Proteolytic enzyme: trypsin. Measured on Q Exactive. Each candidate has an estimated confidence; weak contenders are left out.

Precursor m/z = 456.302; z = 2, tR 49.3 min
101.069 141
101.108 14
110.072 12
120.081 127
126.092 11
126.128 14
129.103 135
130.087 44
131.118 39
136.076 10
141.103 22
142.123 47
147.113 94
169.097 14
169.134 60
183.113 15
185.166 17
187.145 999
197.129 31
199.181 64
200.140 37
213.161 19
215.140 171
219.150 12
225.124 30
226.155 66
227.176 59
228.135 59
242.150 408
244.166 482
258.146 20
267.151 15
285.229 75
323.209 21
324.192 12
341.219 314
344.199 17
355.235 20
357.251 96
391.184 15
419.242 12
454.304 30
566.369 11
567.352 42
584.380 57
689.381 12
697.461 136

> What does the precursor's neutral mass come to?
The m/z less the proton mass (1.00728), all multiplied by 2, is 910.589 Da.

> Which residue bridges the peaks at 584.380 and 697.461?
Observed 113.081, residue mass 113.084, matched to leucine or isoleucine (L/I).

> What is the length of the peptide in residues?
It has 8 residues.

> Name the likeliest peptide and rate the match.
TLLQVLPK - confident, 99%

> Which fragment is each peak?
101.108 [imm K], 129.103 [y1-H2O], 130.087 [y1-NH3], 147.113 [y1], 185.166 [internal-VL-CO], 187.145 [a2], 197.129 [b2-H2O], 199.181 [internal-LL-CO], 200.140 [internal-QV-CO], 213.161 [internal-VL], 215.140 [b2], 226.155 [y2-H2O], 227.176 [internal-LL], 228.135 [internal-QV], 242.150 [internal-LQ], 244.166 [y2], 341.219 [internal-LQV], 355.235 [internal-LLQ], 357.251 [y3], 454.304 [internal-LLQV], 567.352 [y5-NH3], 584.380 [y5], 697.461 [y6]

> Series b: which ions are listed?
b2.